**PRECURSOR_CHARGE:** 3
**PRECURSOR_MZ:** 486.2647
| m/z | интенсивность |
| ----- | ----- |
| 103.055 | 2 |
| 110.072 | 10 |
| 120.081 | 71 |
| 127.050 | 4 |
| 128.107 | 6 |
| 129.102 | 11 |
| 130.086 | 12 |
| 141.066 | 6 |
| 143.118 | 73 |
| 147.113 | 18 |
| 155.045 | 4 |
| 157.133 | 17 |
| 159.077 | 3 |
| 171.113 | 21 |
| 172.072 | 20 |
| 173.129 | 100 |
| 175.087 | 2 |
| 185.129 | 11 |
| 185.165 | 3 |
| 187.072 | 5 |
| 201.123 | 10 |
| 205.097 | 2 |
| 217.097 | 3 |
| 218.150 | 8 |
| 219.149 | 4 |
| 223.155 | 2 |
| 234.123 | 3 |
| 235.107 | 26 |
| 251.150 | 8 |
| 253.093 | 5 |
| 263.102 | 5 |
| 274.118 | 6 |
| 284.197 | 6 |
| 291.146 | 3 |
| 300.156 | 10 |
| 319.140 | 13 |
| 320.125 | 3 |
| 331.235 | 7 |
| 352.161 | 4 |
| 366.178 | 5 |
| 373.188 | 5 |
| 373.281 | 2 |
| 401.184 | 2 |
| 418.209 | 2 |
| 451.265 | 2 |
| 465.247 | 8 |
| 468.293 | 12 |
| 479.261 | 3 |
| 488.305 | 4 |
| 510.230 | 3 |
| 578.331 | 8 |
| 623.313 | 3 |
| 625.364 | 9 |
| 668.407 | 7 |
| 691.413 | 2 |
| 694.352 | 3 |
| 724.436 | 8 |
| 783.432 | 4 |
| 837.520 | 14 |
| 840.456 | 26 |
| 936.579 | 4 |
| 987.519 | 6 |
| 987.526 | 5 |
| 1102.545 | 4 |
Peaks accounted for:
147.113  y1 +K
218.150  y2 +A
331.235  y3 +L
468.293  y4 +H
668.407  y6 +SI
783.432  y7 +D
840.456  y8 +G
987.526  y9 +F
1102.545  y10 +D
171.113  b2 +GL
284.197  b3 +L
129.102  y1-H2O
130.086  y1-NH3
201.123  y2-NH3
451.265  y4-NH3
143.118  a2
157.133  LA-CO internal
159.077  AD-CO internal
185.129  LA internal
187.072  AD internal
205.097  FG internal
223.155  IH-CO internal
235.107  DF-CO internal
251.150  IH internal
263.102  DF internal
300.156  LAD internal
320.125  DFG internal
110.072  immonium H
120.081  immonium F
Peptide: GLLADFGDSIHLAK (0.99)
Modified residues: none
Molecular formula: C66H105N17O20
Precursor error: +0.1 ppm
Backbone bonds with an ion: 11 of 13
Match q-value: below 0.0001
From protein: Uncharacterized protein YetN (yetN, O06490)
Residues: 298-311
Protein's organism: Bacillus subtilis
Neutral mass: 1455.772 Da

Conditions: Species sampled: Bacillus subtilis subsp. subtilis str. 168. The sample: strain: 168. Peptides were produced with trypsin as the protease. Mass spectrometer used: Q Exactive.